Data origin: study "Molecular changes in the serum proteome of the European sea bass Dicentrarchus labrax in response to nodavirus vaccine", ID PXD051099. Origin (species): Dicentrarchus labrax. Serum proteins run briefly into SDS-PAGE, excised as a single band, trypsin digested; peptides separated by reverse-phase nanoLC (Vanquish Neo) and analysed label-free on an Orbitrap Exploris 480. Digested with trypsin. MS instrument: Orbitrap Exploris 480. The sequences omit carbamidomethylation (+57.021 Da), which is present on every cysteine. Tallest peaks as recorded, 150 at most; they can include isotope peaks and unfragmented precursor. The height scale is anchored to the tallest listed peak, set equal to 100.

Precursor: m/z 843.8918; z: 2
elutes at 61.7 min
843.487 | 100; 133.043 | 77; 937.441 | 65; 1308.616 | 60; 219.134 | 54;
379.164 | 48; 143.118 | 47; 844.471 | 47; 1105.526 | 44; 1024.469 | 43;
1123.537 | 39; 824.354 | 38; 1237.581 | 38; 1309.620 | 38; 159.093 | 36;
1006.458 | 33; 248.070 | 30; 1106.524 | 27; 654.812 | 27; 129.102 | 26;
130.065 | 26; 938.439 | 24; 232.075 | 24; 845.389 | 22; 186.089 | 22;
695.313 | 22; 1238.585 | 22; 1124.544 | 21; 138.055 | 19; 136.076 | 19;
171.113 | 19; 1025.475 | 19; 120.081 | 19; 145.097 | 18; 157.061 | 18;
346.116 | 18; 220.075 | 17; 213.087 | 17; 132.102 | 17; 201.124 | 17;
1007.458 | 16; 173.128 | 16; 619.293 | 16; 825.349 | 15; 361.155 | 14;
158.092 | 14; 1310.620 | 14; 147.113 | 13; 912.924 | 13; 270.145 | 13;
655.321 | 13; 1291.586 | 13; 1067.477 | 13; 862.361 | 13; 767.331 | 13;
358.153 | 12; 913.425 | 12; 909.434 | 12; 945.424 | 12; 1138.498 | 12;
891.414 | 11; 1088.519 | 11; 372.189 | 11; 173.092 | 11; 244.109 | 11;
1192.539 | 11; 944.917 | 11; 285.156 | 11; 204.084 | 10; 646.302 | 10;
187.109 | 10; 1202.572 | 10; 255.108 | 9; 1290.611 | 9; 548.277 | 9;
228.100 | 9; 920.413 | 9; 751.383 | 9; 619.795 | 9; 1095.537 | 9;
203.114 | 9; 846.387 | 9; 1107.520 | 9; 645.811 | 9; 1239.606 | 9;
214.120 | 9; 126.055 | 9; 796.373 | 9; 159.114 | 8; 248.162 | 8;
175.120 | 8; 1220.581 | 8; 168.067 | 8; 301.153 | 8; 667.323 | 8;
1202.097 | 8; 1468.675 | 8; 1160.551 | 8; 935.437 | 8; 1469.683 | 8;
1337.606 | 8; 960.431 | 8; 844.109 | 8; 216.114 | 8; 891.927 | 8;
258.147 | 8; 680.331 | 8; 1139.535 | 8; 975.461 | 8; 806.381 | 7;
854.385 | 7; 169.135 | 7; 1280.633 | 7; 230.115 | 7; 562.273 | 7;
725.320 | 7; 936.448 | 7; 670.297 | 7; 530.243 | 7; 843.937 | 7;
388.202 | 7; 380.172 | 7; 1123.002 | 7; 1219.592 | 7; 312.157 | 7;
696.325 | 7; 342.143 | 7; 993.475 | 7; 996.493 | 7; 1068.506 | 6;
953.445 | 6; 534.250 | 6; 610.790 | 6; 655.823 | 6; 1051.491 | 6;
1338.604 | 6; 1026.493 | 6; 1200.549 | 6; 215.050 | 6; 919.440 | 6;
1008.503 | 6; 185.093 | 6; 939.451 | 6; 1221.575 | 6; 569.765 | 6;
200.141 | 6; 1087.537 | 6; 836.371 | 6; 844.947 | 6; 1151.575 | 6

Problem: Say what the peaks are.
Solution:
133.043,imm(C(cam))
937.441,b9
1308.616,b13
219.134,y2
379.164,y3
143.118,a2
1105.526,b11-H2O
1024.469,b10
1123.537,b11
824.354,b8
1237.581,b12
1309.620,b13 13C
1006.458,b10-H2O
248.070,internal CS
1106.524,b11-H2O 13C
654.812,b13(2+)
938.439,b9 13C
232.075,internal AC
186.089,internal NA
695.313,b7
1238.585,b12 13C
1124.544,b11 13C
171.113,b2
1025.475,b10 13C
346.116,internal NAC
220.075,internal CS-CO
132.102,y1
201.124,y2-H2O
1007.458,b10-H2O 13C
619.293,b12(2+)
361.155,y3-H2O
158.092,internal NA-CO
1310.620,b13 13C2
1291.586,b13-NH3
372.189,internal SVNA
285.156,internal VNA
646.302,b13-NH3(2+)
187.109,internal SV
1290.611,b13-H2O
920.413,b9-NH3
619.795,b12(2+) 13C
1095.537,a11
1107.520,b11-H2O 13C2
645.811,b13-H2O(2+)
214.120,internal VN
159.114,internal SV-CO
301.153,internal SVN
258.147,b3
806.381,y15-H2O(2+)
562.273,b11(2+)

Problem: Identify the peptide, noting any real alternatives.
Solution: GLSDNAHELSVNACSL
Estimated confidence: confident, 99%

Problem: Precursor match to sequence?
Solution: With a calculated m/z of 843.8912, the error comes to +0.7 ppm.

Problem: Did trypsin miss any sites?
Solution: Missed sites: 0.